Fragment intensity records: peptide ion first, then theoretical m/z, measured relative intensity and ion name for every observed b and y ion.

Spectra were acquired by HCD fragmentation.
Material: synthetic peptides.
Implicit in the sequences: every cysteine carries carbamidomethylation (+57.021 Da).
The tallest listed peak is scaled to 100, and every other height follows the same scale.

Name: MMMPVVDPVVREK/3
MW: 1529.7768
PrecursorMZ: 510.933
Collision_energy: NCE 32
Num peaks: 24
147.11 4 y1
263.09 58 b2
276.16 1 y2
364.23 34 y6 2+
394.13 6 b3
421.74 5 y7 2+
432.26 5 y3
471.27 7 y8 2+
491.18 2 b4
520.81 5 y9 2+
531.32 16 y4
569.33 68 y10 2+
590.25 3 b5
630.39 8 y5
634.86 17 y11 2+
689.32 1 b6
692.84 1 b12 2+
700.38 3 y12 2+
727.45 100 y6
804.35 1 b7
842.47 30 y7
941.54 34 y8
1040.61 9 y9
1137.66 7 y10

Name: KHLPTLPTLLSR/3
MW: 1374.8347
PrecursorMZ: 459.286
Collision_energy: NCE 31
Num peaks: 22
175.12 27 y1
244.66 2 y4 2+
262.15 9 y2
266.16 10 b2
289.18 4 b5 2+
295.19 3 y5 2+
343.71 62 y6 2+
345.72 8 b6 2+
375.24 29 y3
379.25 18 b3
394.24 4 b7 2+
444.77 2 b8 2+
476.30 5 b4
488.32 40 y4
499.31 2 y9 2+
577.35 17 b5
589.37 64 y5
624.38 3 y11 2+
686.42 100 y6
690.43 24 b6
799.50 2 y7
888.53 4 b8

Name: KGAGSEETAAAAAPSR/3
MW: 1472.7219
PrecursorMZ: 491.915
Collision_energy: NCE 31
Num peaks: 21
175.12 18 y1
180.11 10 y3 2+
215.62 7 y4 2+
359.20 55 y3
380.68 7 b8 2+
416.20 10 b9 2+
430.24 55 y4
451.71 23 b10 2+
487.23 13 b11 2+
501.28 100 y5
530.26 10 b6
572.32 74 y6
609.29 9 y13 2+
643.35 50 y7
644.81 6 y14 2+
659.30 17 b7
714.39 8 y8
760.35 25 b8
831.38 43 b9
902.42 33 b10
973.46 10 b11

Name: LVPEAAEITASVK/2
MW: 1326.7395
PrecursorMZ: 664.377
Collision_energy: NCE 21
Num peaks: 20
147.11 1 y1
213.16 4 b2
310.21 1 b3
333.21 1 y3
404.25 1 y4
439.26 1 b4
505.30 1 y5
510.29 1 b5
558.30 100 y11 2+
581.33 1 b6
607.83 1 y12 2+
618.38 1 y6
710.37 1 b7
747.42 1 y7
818.46 1 y8
823.46 1 b8
889.50 1 y9
924.50 1 b9
1018.54 1 y10
1115.59 7 y11

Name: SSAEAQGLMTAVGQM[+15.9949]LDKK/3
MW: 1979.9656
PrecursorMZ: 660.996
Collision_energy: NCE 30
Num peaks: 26
147.11 19 y1
175.07 29 b2
246.11 11 b3
275.21 19 y2
375.15 14 b4
390.23 6 y3
446.19 5 b5
467.75 3 y8 2+
503.27 3 y9 2+
553.80 10 y10 2+
619.32 16 y11 2+
650.35 6 y5
675.86 8 y12 2+
704.37 51 y13 2+
744.35 4 b8
768.40 28 y14 2+
778.41 7 y6
803.92 100 y15 2+
835.43 32 y7
868.44 42 y16 2+
903.96 30 y17 2+
934.50 17 y8
1005.54 14 y9
1106.59 19 y10
1237.63 14 y11
1407.73 7 y13

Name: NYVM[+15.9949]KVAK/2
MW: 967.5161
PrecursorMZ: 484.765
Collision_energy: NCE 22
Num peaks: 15
147.11 20 y1
218.15 18 y2
278.11 49 b2
317.22 5 y3
346.21 6 y6 2+
377.18 15 b3
427.74 42 y7 2+
445.31 4 y4
524.22 3 b4
592.35 28 y5
652.31 3 b5
691.42 100 y6
751.38 9 b6
822.42 17 b7
854.48 5 y7

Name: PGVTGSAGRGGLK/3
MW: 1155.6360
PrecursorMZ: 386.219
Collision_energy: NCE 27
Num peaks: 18
147.11 21 y1
155.08 38 b2
254.15 14 b3
260.20 4 y2
355.20 4 b4
373.22 8 y8 2+
401.73 22 y9 2+
449.23 11 b11 2+
452.25 80 y10 2+
499.25 3 b6
501.79 25 y11 2+
505.77 11 b12 2+
530.30 100 y12 2+
587.36 6 y6
658.40 9 y7
745.43 9 y8
802.45 19 y9
903.50 17 y10

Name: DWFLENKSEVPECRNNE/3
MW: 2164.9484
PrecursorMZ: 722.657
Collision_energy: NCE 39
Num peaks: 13
148.06 59 y1
302.11 75 b2
449.18 25 b3
459.69 14 y7 2+
532.25 6 y4
562.27 8 b4
691.31 5 b5
692.28 49 y5
918.37 100 y7
1017.44 8 y8
1020.48 5 b8
1146.48 9 y9
1233.52 15 y10

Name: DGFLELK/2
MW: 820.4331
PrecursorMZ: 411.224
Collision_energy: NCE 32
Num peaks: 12
147.11 48 y1
173.06 20 b2
251.67 2 y4 2+
260.20 91 y2
320.12 14 b3
325.20 5 y5 2+
389.24 32 y3
433.21 1 b4
502.32 100 y4
562.25 1 b5
649.39 23 y5
706.41 11 y6

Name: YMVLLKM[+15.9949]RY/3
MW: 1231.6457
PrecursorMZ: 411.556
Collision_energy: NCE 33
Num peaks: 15
182.08 31 y1
295.11 27 b2
307.16 17 y4 2+
338.18 13 y2
363.70 35 y5 2+
394.18 8 b3
420.24 58 y6 2+
469.78 33 y7 2+
485.22 44 y3
507.26 6 b4
535.30 33 y8 2+
613.31 93 y4
726.40 100 y5
839.48 57 y6
938.55 7 y7

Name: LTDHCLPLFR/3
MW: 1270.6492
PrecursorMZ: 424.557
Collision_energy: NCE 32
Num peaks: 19
175.12 25 y1
215.14 6 b2
266.67 13 y4 2+
314.13 2 b5 2+
322.19 20 y2
403.22 1 y6 2+
435.27 23 y3
467.22 5 b4
471.75 23 y7 2+
529.27 6 y8 2+
532.32 100 y4
549.28 1 b9 2+
579.79 9 y9 2+
627.26 15 b5
645.41 22 y5
740.34 5 b6
805.44 34 y6
837.39 1 b7
942.50 3 y7

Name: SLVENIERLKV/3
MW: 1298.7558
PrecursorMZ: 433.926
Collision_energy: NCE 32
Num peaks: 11
118.09 15 y1
201.12 100 b2
246.18 12 y2
436.27 16 y7 2+
500.79 41 y8 2+
515.37 10 y4
550.33 22 y9 2+
644.41 46 y5
757.49 35 y6
871.54 85 y7
1000.58 41 y8

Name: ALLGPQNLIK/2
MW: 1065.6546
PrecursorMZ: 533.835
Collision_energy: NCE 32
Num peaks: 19
147.11 15 y1
185.13 78 b2
260.20 6 y2
298.21 7 b3
355.23 4 b4
356.72 52 y6 2+
373.28 3 y3
385.23 14 y7 2+
441.77 22 y8 2+
487.32 10 y4
498.32 1 y9 2+
580.35 1 b6
615.38 5 y5
712.44 40 y6
769.46 100 y7
807.47 1 b8
882.54 47 y8
920.56 1 b9
995.62 1 y9